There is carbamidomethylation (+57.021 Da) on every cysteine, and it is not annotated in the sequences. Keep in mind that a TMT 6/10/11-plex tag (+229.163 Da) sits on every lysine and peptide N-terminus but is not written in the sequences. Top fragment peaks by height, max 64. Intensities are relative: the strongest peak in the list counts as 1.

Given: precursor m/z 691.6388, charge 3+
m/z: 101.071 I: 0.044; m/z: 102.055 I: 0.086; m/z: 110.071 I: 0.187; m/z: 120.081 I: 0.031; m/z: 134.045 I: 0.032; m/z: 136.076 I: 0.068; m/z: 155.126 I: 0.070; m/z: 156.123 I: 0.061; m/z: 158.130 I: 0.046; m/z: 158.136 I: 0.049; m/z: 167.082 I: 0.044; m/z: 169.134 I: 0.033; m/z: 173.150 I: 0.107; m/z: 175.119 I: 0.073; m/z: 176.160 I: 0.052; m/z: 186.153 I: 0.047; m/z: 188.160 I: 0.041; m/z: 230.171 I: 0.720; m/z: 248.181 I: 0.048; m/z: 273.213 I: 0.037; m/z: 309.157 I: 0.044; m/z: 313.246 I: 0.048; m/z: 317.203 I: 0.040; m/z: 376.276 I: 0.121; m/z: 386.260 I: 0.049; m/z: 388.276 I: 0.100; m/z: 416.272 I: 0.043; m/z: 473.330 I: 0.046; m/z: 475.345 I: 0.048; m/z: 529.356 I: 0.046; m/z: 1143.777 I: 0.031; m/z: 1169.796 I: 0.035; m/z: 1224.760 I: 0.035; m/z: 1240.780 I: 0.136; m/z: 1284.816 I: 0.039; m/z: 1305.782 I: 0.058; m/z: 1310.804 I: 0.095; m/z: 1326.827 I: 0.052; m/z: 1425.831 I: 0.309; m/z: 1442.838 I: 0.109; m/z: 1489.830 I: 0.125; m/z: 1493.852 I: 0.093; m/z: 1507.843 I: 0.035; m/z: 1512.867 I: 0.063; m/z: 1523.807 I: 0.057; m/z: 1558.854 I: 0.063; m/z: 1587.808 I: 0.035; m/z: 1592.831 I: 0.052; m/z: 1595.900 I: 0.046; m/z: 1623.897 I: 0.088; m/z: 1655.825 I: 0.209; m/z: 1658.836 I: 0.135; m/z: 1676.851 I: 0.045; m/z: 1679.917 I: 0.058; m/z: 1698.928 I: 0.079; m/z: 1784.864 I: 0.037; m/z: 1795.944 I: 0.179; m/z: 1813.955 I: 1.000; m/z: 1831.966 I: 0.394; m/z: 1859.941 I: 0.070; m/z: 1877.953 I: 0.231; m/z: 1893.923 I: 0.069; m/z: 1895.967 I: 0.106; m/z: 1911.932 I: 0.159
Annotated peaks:
| m/z | ion |
|---|---|
| 134.045 | y1 +D |
| 317.203 | b1 +S |
| 416.272 | b2 +V |
| 529.356 | b3 +L |
| 1240.780 | b7-CH4SO |
| 1655.825 | b10-H3PO4 |
| 1784.864 | b11-H3PO4 |
| 388.276 | a2 |
| 102.055 | immonium E |
| 230.171 | intact tag |
Possible identities:
1. SVLM[Oxidation]KRDS[Phospho]DS[Phospho]EGD (prob. 90%)
Modified residues: oxidation on M4, phosphorylation on S8 and phosphorylation on S10
Calculated monoisotopic mass: 2071.8940 Da
Intensity explained: 21%
Protein: Phosducin-like protein 3 (PDCL3, Q9H2J4)
Residues: 227-239
Protein's organism: Homo sapiens
Neutral mass: 2071.895 Da
Order not fixed by the main ion series: M4-G12

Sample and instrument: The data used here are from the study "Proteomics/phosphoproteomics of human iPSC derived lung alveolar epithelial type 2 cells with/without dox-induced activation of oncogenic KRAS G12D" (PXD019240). Organism of origin: Homo sapiens. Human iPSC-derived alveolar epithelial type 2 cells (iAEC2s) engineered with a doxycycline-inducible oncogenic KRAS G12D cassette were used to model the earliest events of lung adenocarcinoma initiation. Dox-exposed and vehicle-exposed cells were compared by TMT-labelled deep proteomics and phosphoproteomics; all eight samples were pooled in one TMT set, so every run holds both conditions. Conditions of this sample: strain: iPSC line with NKX2-1 GFP and SFTPC tdTomato reporters; material: iPSC-derived alveolar epithelial type 2 cells; genotype: doxycycline-inducible KRAS G12D in AAVS1; extract: phosphopeptide enrichment; tmt mix: doxycycline vs vehicle. Proteolytic enzyme: trypsin. Acquisition instrument: Q Exactive HF-X. Note that fragments of known charge are reported as if singly charged.